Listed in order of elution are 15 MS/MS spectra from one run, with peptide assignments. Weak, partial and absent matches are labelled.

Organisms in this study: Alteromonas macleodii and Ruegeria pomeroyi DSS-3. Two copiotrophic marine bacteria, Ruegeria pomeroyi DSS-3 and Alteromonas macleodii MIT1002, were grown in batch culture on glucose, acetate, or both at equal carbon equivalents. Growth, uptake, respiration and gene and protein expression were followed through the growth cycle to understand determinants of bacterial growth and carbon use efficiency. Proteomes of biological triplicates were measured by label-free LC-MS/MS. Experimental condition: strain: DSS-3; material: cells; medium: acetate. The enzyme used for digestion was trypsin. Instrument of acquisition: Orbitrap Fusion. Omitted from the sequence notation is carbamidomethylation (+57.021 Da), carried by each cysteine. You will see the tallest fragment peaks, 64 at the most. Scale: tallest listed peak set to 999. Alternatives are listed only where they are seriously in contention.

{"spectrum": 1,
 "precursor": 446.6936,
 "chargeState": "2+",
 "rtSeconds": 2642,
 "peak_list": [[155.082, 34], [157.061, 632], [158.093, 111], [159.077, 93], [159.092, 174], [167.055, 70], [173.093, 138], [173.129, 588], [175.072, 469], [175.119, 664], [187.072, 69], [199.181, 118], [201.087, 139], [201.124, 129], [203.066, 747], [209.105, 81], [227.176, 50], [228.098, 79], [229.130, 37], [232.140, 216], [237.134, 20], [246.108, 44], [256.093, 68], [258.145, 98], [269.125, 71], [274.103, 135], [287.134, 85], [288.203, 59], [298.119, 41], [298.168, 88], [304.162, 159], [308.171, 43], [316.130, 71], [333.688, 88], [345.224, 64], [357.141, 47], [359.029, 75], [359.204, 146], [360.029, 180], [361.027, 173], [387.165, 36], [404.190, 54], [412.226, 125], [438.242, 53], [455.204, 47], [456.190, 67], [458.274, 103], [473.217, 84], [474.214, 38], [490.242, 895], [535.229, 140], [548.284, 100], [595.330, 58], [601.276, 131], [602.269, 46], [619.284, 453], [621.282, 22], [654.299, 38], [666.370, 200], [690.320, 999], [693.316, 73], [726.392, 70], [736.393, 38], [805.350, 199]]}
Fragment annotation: 175.119 [y1 +R]; 304.162 [y2 +E]; 490.242 [y3 +W]; 619.284 [y4 +E]; 690.320 [y5 +A]; 805.350 [y6 +D]; 203.066 [b2 +SD]; 274.103 [b3 +A]; 158.093 [y1-17]; 287.134 [y2-17]; 473.217 [y3-17]; 601.276 [y4-18]; 256.093 [b3-18]; 175.072 [a2]; 246.108 [a3]; 159.077 [int(DA-28)]; 173.093 [int(AE-28)]; 187.072 [int(DA)]; 201.087 [int(AE)]; 298.119 [int(EW-18)]; 316.130 [int(EW)]; 387.165 [int(AEW)]; 159.092 [imm(W)]
Top hit: SDAEWER, 99%
Formula: C37H53N11O15
Likely also present: IIAHVPSR, 2+, precursor 446.77. Ions: 227.176 [b2]; 359.204 [y3]; 458.274 [y4]; 595.330 [y5]; 666.370 [y6]

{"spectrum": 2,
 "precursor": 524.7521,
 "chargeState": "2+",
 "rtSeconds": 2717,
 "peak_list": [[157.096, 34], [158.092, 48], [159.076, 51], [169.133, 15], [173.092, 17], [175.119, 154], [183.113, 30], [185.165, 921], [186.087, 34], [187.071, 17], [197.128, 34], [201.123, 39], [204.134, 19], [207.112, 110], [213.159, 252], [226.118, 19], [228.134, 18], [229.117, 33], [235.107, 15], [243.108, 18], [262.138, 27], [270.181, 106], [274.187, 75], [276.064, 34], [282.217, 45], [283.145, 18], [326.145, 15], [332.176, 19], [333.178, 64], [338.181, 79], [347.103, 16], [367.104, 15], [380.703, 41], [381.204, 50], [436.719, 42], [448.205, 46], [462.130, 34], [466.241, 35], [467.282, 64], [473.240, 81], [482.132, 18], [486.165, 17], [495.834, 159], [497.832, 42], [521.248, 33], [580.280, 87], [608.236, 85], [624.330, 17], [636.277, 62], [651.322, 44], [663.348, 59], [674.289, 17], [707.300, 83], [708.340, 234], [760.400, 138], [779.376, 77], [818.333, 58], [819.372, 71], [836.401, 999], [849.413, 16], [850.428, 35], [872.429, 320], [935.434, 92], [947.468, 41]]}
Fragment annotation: 262.138 [y2 +DK]; 333.178 [y3 +A]; 448.205 [y4 +D]; 608.236 [y5 +C]; 707.300 [y6 +V]; 213.159 [b2 +IV]; 818.333 [y7-18]; 185.165 [a2]; 347.103 [int(CDA)]; 462.130 [int(CDAD)]
Top hit: IVEVCDADK, 99%
Formula: C43H73N11O17S
Likely also present: LVGAGANQYR, 2+, precursor 524.78. Ions: 175.119 [y1]; 270.181 [b3]; 338.181 [y2]; 466.241 [y3]; 580.280 [y4]; 651.322 [y5]; 708.340 [y6]; 779.376 [y7]; 836.401 [y8]

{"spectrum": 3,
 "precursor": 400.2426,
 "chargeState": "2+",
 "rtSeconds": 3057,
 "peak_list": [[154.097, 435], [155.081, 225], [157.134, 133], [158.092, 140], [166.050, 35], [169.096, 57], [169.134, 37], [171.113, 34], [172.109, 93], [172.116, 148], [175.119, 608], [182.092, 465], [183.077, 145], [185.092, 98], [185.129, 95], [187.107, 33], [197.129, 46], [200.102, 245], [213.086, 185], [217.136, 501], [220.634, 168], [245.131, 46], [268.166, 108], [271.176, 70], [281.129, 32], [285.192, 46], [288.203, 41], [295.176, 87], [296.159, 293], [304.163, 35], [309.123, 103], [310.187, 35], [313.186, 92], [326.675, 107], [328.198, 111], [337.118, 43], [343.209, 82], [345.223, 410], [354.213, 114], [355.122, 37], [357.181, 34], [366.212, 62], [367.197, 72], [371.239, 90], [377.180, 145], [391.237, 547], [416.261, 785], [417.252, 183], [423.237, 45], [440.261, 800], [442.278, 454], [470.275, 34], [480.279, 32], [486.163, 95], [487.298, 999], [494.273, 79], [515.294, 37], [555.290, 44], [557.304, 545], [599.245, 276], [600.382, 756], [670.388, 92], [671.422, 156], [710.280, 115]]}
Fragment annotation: 175.119 [y1 +R]; 288.203 [y2 +L]; 345.223 [y3 +G]; 416.261 [y4 +A]; 487.298 [y5 +A]; 600.382 [y6 +L]; 671.422 [y7 +A]; 200.102 [b2 +QA]; 313.186 [b3 +L]; 158.092 [y1-17]; 271.176 [y2-17]; 328.198 [y3-17]; 470.275 [y5-17]; 182.092 [b2-18]; 183.077 [b2-17]; 295.176 [b3-18]; 296.159 [b3-17]; 366.212 [b4-18]; 367.197 [b4-17]; 494.273 [b6-18]; 172.109 [a2]; 285.192 [a3]; 391.237 [parent-18(2+)]; 157.134 [int(AL-28)]; 171.113 [int(GL)]; 185.129 [int(AL)]
Top hit: QALAAGLR, 99%
Formula: C34H62N12O10

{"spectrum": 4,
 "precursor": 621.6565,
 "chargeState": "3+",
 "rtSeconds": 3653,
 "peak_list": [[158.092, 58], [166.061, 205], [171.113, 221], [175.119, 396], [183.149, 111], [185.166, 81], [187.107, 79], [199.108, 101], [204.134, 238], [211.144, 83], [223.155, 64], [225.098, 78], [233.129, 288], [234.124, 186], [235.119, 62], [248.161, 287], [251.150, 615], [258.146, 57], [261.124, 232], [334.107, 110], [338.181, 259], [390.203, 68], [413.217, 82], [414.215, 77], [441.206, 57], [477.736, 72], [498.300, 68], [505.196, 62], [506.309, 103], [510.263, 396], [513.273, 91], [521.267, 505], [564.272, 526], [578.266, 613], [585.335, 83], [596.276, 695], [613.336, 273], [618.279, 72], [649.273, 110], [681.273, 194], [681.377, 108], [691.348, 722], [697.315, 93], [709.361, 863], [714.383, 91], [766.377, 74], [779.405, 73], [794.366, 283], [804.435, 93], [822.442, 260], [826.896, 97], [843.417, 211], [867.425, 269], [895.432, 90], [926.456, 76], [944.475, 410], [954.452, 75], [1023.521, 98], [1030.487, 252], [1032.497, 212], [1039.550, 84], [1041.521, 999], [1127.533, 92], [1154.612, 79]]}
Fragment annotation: 248.161 [y2 +TK]; 498.300 [y4 +HI]; 585.335 [y5 +S]; 714.383 [y6 +E]; 843.417 [y7 +E]; 944.475 [y8 +T]; 1041.521 [y9 +P]; 521.267 [y9(2+)]; 1154.612 [y10 +L]; 251.150 [b2 +IH]; 338.181 [b3 +S]; 596.276 [b7]; 709.361 [b8 +I]; 822.442 [b9 +L]; 413.217 [y7-18(2+)]; 926.456 [y8-18]; 1023.521 [y9-18]; 578.266 [b7-18]; 691.348 [b8-18]; 804.435 [b9-18]; 223.155 [a2]; 171.113 [int(PT-28)]; 183.149 [int(LP-28)]; 199.108 [int(PT)]; 211.144 [int(LP)]; 225.098 [int(HS)]; 258.146 [int(GSI)]
Top hit: IHSGGGSILPTEESHITK, 99%
Formula: C80H131N23O28

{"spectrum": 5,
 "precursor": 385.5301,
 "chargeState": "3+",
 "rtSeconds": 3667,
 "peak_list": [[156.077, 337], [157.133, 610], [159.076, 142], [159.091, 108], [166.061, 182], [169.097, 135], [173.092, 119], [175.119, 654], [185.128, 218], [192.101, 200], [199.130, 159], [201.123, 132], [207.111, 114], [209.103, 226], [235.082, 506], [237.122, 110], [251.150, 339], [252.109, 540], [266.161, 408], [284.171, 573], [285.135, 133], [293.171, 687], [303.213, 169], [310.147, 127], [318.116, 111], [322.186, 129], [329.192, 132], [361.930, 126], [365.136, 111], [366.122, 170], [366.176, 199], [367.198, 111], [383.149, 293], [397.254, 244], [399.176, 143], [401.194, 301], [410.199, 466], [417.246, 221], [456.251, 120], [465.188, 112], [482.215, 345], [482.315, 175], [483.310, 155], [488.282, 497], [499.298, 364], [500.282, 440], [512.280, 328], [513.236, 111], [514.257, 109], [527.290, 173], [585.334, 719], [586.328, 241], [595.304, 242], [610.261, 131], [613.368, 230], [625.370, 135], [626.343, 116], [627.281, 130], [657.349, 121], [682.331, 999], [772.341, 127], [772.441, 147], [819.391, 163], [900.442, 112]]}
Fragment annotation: 284.171 [y2 +HK]; 397.254 [y3 +I]; 199.130 [y3(2+)]; 512.280 [y4 +D]; 625.370 [y5 +L]; 772.441 [y6 +F]; 383.149 [b3 +MNH]; 266.161 [y2-18]; 365.136 [b3-18]; 366.122 [b3-17]
Top hit: MNHFLDIHK, 90%
Formula: C52H79N15O13S
Likely also present: YTAHSLCFR, 3+, precursor 385.52. Ions: 175.119 [y1]; 322.186 [y2]; 482.215 [y3]; 595.304 [y4]; 682.331 [y5]; 819.391 [y6]

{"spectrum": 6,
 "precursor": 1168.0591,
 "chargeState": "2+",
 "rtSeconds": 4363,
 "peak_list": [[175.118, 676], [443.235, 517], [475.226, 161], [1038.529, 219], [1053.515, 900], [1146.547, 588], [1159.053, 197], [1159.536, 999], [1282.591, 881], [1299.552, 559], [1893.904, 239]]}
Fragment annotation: 175.118 [y1 +R]; 1053.515 [y9]; 443.235 [b4]; 1038.529 [b10]; 1282.591 [b12 +ED]; 1159.053 [parent-18(2+)]; 1159.536 [parent-17(2+)]
Top hit: NATRPANIAEEDSETPYLTSR, 60%

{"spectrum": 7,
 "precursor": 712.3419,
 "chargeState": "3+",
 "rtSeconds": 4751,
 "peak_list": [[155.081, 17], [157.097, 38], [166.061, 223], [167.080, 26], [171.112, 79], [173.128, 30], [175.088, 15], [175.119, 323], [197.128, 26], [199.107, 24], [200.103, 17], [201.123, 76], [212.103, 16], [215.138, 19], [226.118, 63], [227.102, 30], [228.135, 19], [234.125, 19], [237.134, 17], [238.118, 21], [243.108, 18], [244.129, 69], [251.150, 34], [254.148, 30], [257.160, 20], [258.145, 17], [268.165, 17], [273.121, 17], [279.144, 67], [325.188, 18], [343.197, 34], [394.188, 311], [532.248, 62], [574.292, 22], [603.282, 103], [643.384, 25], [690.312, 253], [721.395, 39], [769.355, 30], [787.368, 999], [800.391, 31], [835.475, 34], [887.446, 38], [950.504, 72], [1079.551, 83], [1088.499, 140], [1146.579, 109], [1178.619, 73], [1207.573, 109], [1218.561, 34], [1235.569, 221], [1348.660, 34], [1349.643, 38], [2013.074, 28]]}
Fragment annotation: 175.119 [y1 +R]; 532.248 [y4 +NQD]; 603.282 [y5 +A]; 690.312 [y6 +S]; 787.368 [y7 +P]; 394.188 [y7(2+)]; 171.112 [b2 +VA]; 800.391 [b7]; 1088.499 [b11]; 1235.569 [b12 +F]; 1348.660 [b13 +I]; 273.121 [y2-17]; 769.355 [y7-18]; 254.148 [b3-18]; 1207.573 [a12]; 197.128 [int(TL-18)]; 215.138 [int(TL)]; 243.108 [int(NQ)]
Top hit: VATLYDHSSGGFIPSANQDR, 90%
Formula: C92H139N27O32

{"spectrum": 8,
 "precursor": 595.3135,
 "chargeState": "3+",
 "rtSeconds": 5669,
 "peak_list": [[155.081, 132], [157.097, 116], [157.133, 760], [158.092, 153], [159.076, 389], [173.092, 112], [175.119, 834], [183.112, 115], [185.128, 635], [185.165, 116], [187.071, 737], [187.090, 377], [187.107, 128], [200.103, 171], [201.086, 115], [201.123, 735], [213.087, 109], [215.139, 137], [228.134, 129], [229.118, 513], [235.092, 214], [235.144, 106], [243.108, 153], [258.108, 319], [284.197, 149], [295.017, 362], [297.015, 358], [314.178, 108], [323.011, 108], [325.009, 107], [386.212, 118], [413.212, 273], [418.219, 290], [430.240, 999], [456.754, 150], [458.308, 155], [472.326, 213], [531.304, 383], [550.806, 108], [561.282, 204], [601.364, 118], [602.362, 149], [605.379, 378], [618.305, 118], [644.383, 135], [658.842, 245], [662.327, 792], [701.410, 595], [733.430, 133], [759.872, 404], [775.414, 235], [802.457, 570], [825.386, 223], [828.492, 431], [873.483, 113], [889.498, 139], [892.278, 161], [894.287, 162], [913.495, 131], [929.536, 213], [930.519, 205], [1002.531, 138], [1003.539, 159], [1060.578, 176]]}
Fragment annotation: 175.119 [y1 +R]; 458.308 [y4 +AIV]; 605.379 [y5 +F]; 733.430 [y6 +Q]; 185.128 [b2 +AI]; 158.092 [y1-17]; 930.519 [y8-18]; 157.133 [a2]
Top hit: AIYGVSTSGNTQFAIVR, 90%
Formula: C79H126N22O25

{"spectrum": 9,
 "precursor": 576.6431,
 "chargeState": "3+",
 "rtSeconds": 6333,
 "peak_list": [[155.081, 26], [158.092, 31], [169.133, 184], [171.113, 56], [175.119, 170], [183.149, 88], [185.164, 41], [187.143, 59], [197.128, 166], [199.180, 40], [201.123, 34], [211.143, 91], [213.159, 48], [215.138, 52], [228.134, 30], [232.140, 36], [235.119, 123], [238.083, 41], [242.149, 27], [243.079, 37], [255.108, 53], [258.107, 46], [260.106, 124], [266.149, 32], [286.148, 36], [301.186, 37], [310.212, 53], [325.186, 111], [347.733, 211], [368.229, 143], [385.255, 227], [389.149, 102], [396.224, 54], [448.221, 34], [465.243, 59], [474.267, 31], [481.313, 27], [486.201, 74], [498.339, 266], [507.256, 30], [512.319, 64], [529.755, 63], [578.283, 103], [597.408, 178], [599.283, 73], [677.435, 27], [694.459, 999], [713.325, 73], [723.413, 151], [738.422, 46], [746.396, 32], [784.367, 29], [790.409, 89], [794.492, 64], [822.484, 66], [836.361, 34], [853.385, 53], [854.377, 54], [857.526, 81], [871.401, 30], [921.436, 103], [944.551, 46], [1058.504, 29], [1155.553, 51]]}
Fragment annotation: 175.119 [y1 +R]; 385.255 [y3 +PL]; 498.339 [y4 +L]; 597.408 [y5 +V]; 694.459 [y6 +P]; 347.733 [y6(2+)]; 857.526 [y7 +Y]; 944.551 [y8 +S]; 260.106 [b2 +MQ]; 389.149 [b3 +E]; 486.201 [b4 +P]; 599.283 [b5 +L]; 713.325 [b6 +N]; 784.367 [b7 +A]; 871.401 [b8 +S]; 158.092 [y1-17]; 368.229 [y3-17]; 481.313 [y4-17]; 677.435 [y6-17]; 243.079 [b2-17]; 853.385 [b8-18]; 854.377 [b8-17]; 169.133 [int(PV-28)]; 183.149 [int(PL-28)]; 185.164 [int(VL-28)]; 197.128 [int(PV)]; 211.143 [int(PL)]; 213.159 [int(VL)]; 228.134 [int(LN)]; 258.107 [int(QE)]; 310.212 [int(PVL)]; 325.186 [int(PLN)]; 396.224 [int(PLNA)]
Top hit: MQEPLNASYPVLPLR, 99%
Formula: C78H126N20O22S
Likely also present: LRELPNVVLLPHMGSATLEGR, 4+, precursor 576.33. Ions: 232.140 [y2]; 474.267 [y4]; 512.319 [b4]; 723.413 [b6]; 790.409 [y8]; 822.484 [b7]; 1058.504 [y10]; 1155.553 [y11]

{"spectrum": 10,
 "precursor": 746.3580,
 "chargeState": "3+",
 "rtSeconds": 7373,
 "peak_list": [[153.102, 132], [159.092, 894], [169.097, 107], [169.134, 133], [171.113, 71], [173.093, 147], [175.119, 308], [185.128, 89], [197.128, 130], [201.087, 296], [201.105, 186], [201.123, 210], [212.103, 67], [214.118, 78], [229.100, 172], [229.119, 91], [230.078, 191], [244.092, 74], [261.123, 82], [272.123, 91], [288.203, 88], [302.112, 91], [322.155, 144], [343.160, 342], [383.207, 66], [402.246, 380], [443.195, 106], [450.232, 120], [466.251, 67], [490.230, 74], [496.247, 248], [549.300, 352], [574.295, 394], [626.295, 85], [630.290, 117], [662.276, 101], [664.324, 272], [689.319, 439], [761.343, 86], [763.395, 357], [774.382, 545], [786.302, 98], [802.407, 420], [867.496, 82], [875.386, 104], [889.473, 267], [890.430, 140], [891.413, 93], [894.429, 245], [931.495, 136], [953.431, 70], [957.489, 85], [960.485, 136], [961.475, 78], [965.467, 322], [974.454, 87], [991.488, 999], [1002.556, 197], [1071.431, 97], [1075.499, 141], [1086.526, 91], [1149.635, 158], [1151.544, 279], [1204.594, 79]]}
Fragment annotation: 175.119 [y1 +R]; 288.203 [y2 +I]; 402.246 [y4 +GG]; 574.295 [y6 +GD]; 689.319 [y7 +D]; 802.407 [y8 +L]; 965.467 [y9 +Y]; 1151.544 [y10 +W]; 185.128 [b2 +LA]; 630.290 [b6]; 1086.526 [b10]; 230.078 [int(GDG)]; 343.160 [int(DGGI)]; 383.207 [int(PVW)]; 774.382 [int(PVWYLD)]; 159.092 [imm(W)]
Top hit: LAMDQAPYPVWYLDGDGGIR, 99%
Formula: C102H149N25O30S

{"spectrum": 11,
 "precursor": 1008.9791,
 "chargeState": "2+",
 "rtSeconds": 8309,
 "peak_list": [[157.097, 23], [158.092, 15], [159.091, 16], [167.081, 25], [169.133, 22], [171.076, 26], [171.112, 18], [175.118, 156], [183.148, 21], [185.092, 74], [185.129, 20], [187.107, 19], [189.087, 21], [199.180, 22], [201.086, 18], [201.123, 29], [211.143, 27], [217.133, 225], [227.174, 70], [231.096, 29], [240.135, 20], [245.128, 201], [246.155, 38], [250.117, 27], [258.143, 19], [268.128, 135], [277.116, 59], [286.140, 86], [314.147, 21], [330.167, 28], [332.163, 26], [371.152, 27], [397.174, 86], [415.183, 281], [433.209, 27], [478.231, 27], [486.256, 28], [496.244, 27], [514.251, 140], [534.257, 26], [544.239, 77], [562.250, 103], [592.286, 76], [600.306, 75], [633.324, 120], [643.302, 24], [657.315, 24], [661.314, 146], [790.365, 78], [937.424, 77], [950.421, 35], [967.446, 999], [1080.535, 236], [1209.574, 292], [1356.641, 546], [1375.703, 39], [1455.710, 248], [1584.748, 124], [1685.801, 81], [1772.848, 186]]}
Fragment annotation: 175.118 [y1 +R]; 246.155 [y2 +A]; 592.286 [y5 +MTN]; 967.446 [y8 +PFM]; 1080.535 [y9 +L]; 1209.574 [y10 +E]; 1356.641 [y11 +F]; 1455.710 [y12 +V]; 1584.748 [y13 +E]; 1685.801 [y14 +T]; 1772.848 [y15 +S]; 245.128 [b2 +FP]; 332.163 [b3 +S]; 433.209 [b4 +T]; 562.250 [b5 +E]; 661.314 [b6 +V]; 937.424 [b8 +FE]; 158.092 [y1-17]; 950.421 [y8-17]; 314.147 [b3-18]; 544.239 [b5-18]; 643.302 [b6-18]; 217.133 [a2]; 534.257 [a5]; 633.324 [a6]; 157.097 [int(PS-28)]; 167.081 [int(PS-18)]; 171.076 [int(ST-18)]; 183.148 [int(LP-28)]; 185.092 [int(PS)]; 189.087 [int(ST)]; 211.143 [int(LP)]; 231.096 [int(TE)]; 268.128 [int(PST-18)]; 277.116 [int(FE)]; 286.140 [int(PST)]; 330.167 [int(TEV)]; 415.183 [int(PSTE)]; 514.251 [int(PSTEV)]
Top hit: FPSTEVFELPFMMTNAR, 99%
Formula: C92H137N21O26S2

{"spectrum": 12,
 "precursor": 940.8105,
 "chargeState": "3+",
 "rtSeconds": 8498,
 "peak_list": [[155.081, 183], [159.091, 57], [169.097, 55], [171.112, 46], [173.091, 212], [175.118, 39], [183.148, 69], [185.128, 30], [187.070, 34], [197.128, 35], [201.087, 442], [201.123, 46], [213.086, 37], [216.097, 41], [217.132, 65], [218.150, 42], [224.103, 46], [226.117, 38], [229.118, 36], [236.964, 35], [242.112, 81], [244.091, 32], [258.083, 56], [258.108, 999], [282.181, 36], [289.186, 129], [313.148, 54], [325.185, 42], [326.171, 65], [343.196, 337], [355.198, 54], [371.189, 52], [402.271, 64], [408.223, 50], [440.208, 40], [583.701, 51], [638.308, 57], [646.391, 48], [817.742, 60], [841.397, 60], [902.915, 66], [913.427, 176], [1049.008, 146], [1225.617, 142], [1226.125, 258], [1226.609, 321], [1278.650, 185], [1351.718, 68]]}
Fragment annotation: 218.150 [y2 +AK]; 289.186 [y3 +A]; 402.271 [y4 +I]; 646.391 [y6 +MI]; 1351.718 [y12]; 1225.617 [y23(2+)]; 201.087 [b2 +AE]; 258.108 [b3 +G]; 371.189 [b4 +L]; 201.123 [y2-17]; 173.091 [a2]; 343.196 [a4]; 155.081 [int(PG)]; 171.112 [int(GL)]; 185.128 [int(LA)]; 187.070 [int(EG)]; 224.103 [int(PGS-18)]; 229.118 [int(LD)]; 242.112 [int(PGS)]; 325.185 [int(GLPG)]; 355.198 [int(LPGS)]; 159.091 [imm(W)]; 1226.125 [y23(2+)+i]
Top hit: AEGLPGSLAATEADWGKEYLDMIIAAK, 90%
Formula: C126H198N30O41S

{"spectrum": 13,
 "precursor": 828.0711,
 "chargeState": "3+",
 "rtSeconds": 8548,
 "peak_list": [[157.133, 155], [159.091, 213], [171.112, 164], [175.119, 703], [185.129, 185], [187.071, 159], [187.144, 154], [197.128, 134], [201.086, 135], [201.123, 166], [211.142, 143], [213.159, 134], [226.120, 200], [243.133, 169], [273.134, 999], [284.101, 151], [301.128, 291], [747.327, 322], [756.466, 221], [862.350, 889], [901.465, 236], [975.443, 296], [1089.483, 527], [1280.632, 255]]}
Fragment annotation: 175.119 [y1 +R]; 747.327 [y6]; 862.350 [y7 +D]; 975.443 [y8 +I]; 1089.483 [y9 +N]; 301.128 [b2 +NW]; 1280.632 [b11]; 284.101 [b2-17]; 273.134 [a2]; 201.086 [int(EA)]; 201.123 [int(SL)]; 213.159 [int(LV)]; 159.091 [imm(W)]
Top hit: NWLDLVHAMSLLNIDENEAER, 90%
Formula: C107H168N30O36S

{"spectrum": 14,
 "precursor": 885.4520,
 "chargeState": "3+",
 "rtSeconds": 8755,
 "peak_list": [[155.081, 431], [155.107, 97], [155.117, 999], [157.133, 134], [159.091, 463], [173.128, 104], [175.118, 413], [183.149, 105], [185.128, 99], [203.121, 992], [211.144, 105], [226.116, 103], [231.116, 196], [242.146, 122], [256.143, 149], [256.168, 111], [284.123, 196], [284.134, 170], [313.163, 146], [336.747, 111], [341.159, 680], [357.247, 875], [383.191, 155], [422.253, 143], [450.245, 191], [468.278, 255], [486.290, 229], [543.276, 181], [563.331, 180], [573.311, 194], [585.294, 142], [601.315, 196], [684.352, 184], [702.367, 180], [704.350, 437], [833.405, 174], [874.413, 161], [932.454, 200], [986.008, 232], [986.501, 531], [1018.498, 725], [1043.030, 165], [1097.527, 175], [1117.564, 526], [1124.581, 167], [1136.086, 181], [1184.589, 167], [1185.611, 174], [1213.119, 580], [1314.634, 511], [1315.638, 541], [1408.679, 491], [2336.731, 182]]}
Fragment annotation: 357.247 [y3 +PIK]; 486.290 [y4 +E]; 601.315 [y5 +D]; 702.367 [y6 +T]; 833.405 [y7 +M]; 1018.498 [y9 +GQ]; 1117.564 [y10 +V]; 1408.679 [y13 +GSF]; 986.008 [y19(2+)]; 231.116 [b2 +VM]; 684.352 [b6]; 468.278 [y4-18]; 203.121 [a2]; 256.168 [int(ALA)]; 341.159 [int(GPW)]; 159.091 [imm(W)]; 986.501 [y19(2+)+i]
Top hit: VMGPWIALAGHLGSFVGQMTDEPIK, 90%
Formula: C121H188N30O33S2

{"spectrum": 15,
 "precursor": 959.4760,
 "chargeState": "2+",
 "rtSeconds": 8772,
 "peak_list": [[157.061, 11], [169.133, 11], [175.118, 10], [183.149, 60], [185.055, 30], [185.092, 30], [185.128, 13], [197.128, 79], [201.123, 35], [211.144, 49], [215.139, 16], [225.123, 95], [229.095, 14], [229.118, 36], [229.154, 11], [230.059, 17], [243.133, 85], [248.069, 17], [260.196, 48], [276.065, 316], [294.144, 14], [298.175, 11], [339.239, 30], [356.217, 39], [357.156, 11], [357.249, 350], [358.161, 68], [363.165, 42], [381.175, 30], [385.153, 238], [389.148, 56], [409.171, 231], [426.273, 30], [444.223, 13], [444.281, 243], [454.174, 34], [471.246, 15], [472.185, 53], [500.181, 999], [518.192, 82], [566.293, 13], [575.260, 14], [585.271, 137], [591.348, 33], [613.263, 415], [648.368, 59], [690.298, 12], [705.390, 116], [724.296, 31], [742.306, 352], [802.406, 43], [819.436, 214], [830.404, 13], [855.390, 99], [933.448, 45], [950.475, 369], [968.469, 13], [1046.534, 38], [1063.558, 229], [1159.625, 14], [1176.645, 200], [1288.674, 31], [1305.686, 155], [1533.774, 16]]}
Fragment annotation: 260.196 [y2 +LK]; 357.249 [y3 +P]; 444.281 [y4 +S]; 591.348 [y5 +F]; 648.368 [y6 +G]; 705.390 [y7 +G]; 819.436 [y8 +N]; 950.475 [y9 +M]; 1063.558 [y10 +L]; 1176.645 [y11 +L]; 1305.686 [y12 +E]; 225.123 [b2 +(-17.03)-QI]; 385.153 [b3 +C]; 500.181 [b4 +D]; 613.263 [b5 +L]; 742.306 [b6 +E]; 855.390 [b7 +L]; 968.469 [b8 +L]; 339.239 [y3-18]; 426.273 [y4-18]; 802.406 [y8-17]; 933.448 [y9-17]; 1046.534 [y10-17]; 1159.625 [y11-17]; 724.296 [b6-18]; 197.128 [a2]; 357.156 [a3]; 472.185 [a4]; 585.271 [a5]; 183.149 [int(PL-28)]; 185.092 [int(SP)]; 201.123 [int(DL-28)]; 211.144 [int(PL)]; 215.139 [int(LE-28)]; 229.095 [int(NGG)]; 229.118 [int(DL)]; 243.133 [int(LE)]; 248.069 [int(CD-28)]; 276.065 [int(CD)]; 298.175 [int(SPL)]; 356.217 [int(LEL)]; 358.161 [int(DLE)]; 389.148 [int(ICD)]; 471.246 [int(DLEL)]; 518.192 [int(CDLE)]
Top hit: (-17.03)-QICDLELLMNGGFSPLK, 99%
Formula: C85H136N20O26S2